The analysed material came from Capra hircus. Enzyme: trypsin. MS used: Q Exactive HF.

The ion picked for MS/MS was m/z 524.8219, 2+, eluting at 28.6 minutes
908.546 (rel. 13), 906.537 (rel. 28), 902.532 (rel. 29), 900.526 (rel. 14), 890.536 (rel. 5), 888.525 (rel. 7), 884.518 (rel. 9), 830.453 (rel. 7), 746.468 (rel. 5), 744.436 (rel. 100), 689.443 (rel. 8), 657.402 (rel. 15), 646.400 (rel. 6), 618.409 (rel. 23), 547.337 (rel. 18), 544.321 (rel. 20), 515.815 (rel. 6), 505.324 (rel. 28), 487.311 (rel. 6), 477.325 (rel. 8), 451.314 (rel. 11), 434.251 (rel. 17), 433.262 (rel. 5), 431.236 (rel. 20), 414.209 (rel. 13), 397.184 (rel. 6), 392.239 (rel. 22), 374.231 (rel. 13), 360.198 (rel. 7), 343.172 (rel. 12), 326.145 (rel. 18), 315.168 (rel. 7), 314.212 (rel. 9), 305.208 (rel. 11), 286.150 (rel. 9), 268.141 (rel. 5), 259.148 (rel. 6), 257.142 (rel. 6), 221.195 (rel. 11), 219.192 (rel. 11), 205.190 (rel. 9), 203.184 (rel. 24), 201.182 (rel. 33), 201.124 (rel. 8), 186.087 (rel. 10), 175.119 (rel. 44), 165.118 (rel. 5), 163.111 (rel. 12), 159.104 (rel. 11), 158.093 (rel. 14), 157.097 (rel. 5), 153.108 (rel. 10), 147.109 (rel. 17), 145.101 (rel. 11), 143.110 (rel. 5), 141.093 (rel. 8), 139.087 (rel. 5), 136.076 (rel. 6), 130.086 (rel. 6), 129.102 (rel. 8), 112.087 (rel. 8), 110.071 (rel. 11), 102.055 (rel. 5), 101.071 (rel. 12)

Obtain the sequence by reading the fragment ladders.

The precursor ion at m/z 524.8219 carries charge 2+, so its neutral mass is 1047.629 Da.

y ladder, starting at 19.018 for water plus a proton, read from the C-terminus:
y1 175.119: +156.101 = R
y3 360.198: +185.079 = a gap, perhaps A + N, or G + Q
y4 431.236: +71.038 = A
y5 544.321: +113.085 = L/I
y6 657.402: +113.081 = L/I
From the last y ion to the intact peptide (MH+): 391.23 = S with the terminal +304.21

b fragments, read from the N-terminus, starting with one proton (1.007):
b1 392.239: +391.232 = S with the terminal +304.21
b2 505.324: +113.085 = L/I
b3 618.409: +113.085 = L/I
b4 689.443: +71.034 = A
b5 746.468: +57.025 = G
What remains between the final b ion and the whole peptide (MH+, less water)? 284.16 = a gap, perhaps Q + R

Joining the ladders at b 746.468 and y 175.119: 128.06 = Q

Match: (itraq8)-SLLAGQR, calculated mass 1047.634 Da. The mass differences alone cannot distinguish L from I.

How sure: 99%
Assigned peaks: {"101.071": "immonium Q", "112.087": "immonium R-NH3", "158.093": "y_1-NH3", "175.119": "y_1", "286.150": "y_2-NH3", "343.172": "y_3-NH3", "360.198": "y_3", "392.239": "b_1", "414.209": "y_4-NH3", "431.236": "y_4", "477.325": "a_2", "487.311": "b_2-H2O", "505.324": "b_2", "515.815": "prec-H2O++", "544.321": "y_5", "618.409": "b_3", "657.402": "y_6", "689.443": "b_4", "746.468": "b_5"}